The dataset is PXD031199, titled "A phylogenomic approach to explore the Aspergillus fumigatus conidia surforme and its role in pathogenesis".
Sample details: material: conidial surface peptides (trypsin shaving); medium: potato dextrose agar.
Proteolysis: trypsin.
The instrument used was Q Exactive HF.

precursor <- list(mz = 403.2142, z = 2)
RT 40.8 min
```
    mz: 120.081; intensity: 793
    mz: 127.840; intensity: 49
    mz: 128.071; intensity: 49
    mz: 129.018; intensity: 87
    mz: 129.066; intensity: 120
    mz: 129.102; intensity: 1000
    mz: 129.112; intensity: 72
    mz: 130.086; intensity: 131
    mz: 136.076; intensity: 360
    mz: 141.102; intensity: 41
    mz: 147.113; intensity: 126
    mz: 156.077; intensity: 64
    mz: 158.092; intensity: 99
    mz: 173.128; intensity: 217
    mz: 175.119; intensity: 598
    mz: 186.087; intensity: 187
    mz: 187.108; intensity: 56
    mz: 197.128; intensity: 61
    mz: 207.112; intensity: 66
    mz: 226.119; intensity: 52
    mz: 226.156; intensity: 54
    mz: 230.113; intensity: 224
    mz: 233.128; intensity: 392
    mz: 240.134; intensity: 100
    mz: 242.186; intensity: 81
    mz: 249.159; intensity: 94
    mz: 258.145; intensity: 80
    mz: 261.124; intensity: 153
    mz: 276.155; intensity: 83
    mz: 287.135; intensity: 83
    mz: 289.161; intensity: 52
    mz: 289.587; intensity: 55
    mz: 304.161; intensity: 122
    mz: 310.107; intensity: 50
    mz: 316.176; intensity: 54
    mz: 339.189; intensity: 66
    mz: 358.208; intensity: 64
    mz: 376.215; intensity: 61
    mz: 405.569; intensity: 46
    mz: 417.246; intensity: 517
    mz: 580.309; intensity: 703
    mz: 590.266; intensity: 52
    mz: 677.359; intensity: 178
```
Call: GAPYIER
Certainty: high, 98%
Other candidates: n/a
Mods: none
Chemical formula: C36H56N10O11
Share of listed intensity explained: 38%
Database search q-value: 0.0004
Peak labels:
175.119,y(1)
304.161,y(2)
417.246,y(3)
580.309,y(4)
677.359,y(5)
129.066,b(2)
226.119,b(3)
158.092,y(1)-NH3
287.135,y(2)-NH3
129.112,Imm-R
136.076,Imm-Y